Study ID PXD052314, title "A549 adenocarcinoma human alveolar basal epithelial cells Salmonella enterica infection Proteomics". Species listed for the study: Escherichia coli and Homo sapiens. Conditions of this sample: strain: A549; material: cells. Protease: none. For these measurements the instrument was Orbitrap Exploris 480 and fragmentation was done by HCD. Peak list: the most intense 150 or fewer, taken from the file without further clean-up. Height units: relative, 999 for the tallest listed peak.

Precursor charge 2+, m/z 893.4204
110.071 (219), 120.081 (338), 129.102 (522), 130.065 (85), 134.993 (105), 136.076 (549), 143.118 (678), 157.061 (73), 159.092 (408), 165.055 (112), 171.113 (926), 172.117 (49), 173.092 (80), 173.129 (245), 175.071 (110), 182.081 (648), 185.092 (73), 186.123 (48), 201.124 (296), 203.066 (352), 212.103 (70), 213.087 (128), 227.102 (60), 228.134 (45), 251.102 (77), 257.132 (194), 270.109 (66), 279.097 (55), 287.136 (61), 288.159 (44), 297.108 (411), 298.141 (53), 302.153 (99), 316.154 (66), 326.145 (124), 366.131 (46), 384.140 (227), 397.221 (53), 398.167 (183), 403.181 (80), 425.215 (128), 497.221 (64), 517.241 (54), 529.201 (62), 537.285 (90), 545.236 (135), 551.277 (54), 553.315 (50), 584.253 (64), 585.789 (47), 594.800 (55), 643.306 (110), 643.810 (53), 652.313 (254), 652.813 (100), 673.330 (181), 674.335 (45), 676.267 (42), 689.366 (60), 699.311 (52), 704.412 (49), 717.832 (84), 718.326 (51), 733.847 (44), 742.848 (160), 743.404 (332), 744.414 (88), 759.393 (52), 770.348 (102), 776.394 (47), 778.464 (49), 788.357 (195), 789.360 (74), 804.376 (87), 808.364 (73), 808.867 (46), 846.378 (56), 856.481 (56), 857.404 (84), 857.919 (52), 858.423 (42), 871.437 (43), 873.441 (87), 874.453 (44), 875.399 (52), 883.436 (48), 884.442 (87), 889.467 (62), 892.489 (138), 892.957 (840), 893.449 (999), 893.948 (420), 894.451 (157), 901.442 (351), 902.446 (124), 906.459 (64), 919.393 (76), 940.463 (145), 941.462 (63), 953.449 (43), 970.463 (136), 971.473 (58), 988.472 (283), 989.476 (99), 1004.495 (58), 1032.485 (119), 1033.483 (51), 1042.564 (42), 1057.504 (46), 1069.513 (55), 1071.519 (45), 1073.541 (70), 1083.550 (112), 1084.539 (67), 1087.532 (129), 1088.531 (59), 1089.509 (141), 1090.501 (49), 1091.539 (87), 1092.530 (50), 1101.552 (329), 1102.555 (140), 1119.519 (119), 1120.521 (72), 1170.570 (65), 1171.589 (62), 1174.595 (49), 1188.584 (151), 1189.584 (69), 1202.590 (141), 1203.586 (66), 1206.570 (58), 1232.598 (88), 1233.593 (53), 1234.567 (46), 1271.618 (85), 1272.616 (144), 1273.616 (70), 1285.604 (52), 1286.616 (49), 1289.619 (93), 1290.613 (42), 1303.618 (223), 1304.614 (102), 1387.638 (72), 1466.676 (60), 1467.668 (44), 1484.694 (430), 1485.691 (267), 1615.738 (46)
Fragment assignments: 120.08 -> immonium F, 136.08 -> immonium Y, 143.12 -> a2+, 171.11 -> b2+, 172.12 -> b2+ iso1, 182.08 -> y1+, 270.11 -> internal PDG, 279.10 -> y2-H2O+, 297.11 -> y2+, 302.15 -> b3+, 366.13 -> y3-H2O+, 384.14 -> y3+, 398.17 -> internal PDGQ, 403.18 -> internal SLSD, 497.22 -> y4+, 545.24 -> internal PDGQF, 584.25 -> y5+, 673.33 -> internal PDGQFK, 674.34 -> internal PDGQFK iso1, 699.31 -> b7+, 733.85 -> y13-H2O++, 742.85 -> y13++, 808.36 -> y14++, 808.87 -> y14++ iso1, 846.38 -> b8+, 940.46 -> y8+, 941.46 -> y8+ iso1, 1069.51 -> y9-H2O+, 1087.53 -> y9+, 1088.53 -> y9+ iso1, 1089.51 -> b10+, 1174.60 -> a11+, 1202.59 -> b11+, 1203.59 -> b11+ iso1, 1271.62 -> b12-H2O+, 1272.62 -> y11+, 1273.62 -> y11+ iso1, 1289.62 -> b12+, 1290.61 -> b12+ iso1, 1387.64 -> y12+, 1466.68 -> y13-H2O+, 1467.67 -> y13-H2O+ iso1, 1484.69 -> y13+, 1485.69 -> y13+ iso1, 1615.74 -> y14+
Peptide: AVMPDGQFKDISLSDY [near certain]
Modifications: none
Elemental formula: C79H120N18O27S
Error: -1.6 ppm
Share of listed intensity explained: 37%
Bonds covered: 12 of 15
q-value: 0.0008
Protein match: Peroxiredoxin-1 (PRDX1, Q06830)
Taxon: Homo sapiens
Order not fixed by the main ion series: A1-V2, G6-Q7, K9-D10